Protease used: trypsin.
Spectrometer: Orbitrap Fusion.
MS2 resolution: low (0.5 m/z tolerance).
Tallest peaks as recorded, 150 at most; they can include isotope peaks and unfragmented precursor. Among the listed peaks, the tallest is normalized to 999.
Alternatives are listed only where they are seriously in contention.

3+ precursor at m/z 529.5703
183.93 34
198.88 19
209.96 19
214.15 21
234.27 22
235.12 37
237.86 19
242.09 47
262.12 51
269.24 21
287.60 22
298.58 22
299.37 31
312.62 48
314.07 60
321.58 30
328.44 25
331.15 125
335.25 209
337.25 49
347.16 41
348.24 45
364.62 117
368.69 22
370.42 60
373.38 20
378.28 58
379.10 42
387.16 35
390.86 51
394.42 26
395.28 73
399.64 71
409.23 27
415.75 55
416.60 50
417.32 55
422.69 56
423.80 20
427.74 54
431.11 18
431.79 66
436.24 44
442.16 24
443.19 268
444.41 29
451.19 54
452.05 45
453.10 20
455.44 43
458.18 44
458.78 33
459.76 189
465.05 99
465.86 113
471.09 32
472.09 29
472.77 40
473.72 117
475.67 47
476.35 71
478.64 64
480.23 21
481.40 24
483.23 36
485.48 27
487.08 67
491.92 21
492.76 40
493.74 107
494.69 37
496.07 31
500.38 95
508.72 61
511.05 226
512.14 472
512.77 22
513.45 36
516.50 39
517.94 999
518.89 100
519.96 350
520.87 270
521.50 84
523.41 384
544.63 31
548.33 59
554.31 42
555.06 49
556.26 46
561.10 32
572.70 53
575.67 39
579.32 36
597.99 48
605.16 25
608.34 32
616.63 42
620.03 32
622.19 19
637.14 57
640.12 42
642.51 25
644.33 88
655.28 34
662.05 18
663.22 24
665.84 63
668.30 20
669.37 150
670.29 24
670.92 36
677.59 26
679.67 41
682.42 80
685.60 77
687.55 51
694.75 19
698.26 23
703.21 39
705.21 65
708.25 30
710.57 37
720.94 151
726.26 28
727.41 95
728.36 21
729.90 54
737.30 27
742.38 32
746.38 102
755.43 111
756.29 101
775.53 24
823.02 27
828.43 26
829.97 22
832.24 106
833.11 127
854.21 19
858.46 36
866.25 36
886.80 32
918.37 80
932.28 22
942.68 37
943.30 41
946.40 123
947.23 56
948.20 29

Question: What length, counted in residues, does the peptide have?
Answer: Residues: 13.

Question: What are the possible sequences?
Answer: KGQEPTNYDYEDK (confidence 99%)

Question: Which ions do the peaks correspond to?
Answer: y2+ +DK = 262.12 | y4+ +YE = 554.31 | y5+ +D = 669.37 | y5++ = 335.25 | y6+ +Y = 832.24 | y7+ +N = 946.40 | y7++ = 473.72 | b4+ = 443.19 | b7+ +PTN = 755.43 | b8++ +Y = 459.76 | b12++ or y12-H2O++ = 720.94 | y5+ iso1 = 670.29 | y7+ iso1 = 947.23